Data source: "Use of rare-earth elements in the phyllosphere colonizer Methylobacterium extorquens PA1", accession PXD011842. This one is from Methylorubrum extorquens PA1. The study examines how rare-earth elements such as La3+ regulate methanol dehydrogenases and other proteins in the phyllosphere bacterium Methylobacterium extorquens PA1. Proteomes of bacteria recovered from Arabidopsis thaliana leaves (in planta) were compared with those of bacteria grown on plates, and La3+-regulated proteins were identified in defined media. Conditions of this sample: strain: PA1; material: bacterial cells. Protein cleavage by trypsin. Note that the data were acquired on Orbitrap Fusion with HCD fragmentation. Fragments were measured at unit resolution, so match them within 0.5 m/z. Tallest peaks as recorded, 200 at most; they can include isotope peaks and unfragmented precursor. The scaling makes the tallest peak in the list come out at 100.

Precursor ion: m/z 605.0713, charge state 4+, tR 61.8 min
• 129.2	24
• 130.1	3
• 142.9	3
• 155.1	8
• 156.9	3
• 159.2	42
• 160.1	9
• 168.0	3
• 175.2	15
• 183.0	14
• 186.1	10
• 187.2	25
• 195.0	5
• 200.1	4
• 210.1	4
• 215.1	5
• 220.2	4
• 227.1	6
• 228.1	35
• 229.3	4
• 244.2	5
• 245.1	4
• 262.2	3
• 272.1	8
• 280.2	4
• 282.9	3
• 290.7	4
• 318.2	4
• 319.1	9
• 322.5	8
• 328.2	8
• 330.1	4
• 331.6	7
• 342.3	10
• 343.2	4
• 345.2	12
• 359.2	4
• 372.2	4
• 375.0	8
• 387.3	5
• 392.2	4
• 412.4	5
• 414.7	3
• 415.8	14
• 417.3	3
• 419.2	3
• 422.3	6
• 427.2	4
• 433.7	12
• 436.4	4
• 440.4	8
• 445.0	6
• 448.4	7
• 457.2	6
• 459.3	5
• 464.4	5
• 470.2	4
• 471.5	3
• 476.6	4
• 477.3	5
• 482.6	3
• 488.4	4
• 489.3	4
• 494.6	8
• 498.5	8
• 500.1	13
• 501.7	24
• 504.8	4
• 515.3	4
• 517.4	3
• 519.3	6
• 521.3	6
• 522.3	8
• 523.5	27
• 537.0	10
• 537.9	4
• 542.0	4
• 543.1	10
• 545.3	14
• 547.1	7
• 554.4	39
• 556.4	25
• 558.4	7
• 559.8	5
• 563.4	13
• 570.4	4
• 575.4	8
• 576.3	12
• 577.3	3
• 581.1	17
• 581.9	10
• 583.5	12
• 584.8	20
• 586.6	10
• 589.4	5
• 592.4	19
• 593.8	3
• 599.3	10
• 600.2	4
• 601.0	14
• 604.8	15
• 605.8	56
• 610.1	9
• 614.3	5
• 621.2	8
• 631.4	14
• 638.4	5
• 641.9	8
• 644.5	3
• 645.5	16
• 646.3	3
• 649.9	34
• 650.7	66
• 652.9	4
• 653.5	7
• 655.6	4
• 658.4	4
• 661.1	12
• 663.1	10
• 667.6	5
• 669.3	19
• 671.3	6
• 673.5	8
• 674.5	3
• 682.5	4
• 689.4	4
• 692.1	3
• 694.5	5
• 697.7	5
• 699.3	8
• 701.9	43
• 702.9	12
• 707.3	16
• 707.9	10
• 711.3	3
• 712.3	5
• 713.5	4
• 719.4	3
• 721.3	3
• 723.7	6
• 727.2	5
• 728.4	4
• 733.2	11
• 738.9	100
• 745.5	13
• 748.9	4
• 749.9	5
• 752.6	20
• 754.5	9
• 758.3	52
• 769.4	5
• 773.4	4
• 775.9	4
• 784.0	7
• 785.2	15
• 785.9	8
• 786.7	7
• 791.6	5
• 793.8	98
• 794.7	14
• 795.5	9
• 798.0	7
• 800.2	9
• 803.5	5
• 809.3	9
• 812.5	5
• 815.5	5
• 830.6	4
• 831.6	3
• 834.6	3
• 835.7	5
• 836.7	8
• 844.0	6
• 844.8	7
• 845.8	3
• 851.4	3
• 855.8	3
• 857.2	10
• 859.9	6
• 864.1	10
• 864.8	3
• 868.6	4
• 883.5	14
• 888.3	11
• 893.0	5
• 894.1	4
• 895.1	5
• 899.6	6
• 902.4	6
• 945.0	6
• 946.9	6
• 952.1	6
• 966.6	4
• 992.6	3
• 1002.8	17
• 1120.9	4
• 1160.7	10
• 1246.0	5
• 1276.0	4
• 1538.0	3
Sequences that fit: {"SVQVDDSAIVKDGSGEGKFLLPR": 0.99}
Elemental formula: C105H173N29O36; Precursor error: -1.5 ppm; Bond coverage: 9 of 22; Protein: Maltokinase (treS, A0A1S1P8L9); Order taken from the database: S1-V2, Q3-V4, S7-D12, G13-E16, G17-K18
Ion assignments: a2 159.2, y1 175.2, b2 187.2, y2 272.1, y7++ 415.8, y4 498.5, y11++ 581.1, y17+++ 592.4, parent-H2O++++ 601.0, y5 645.5, y7 830.6, y19++ 1002.8, y11 1160.7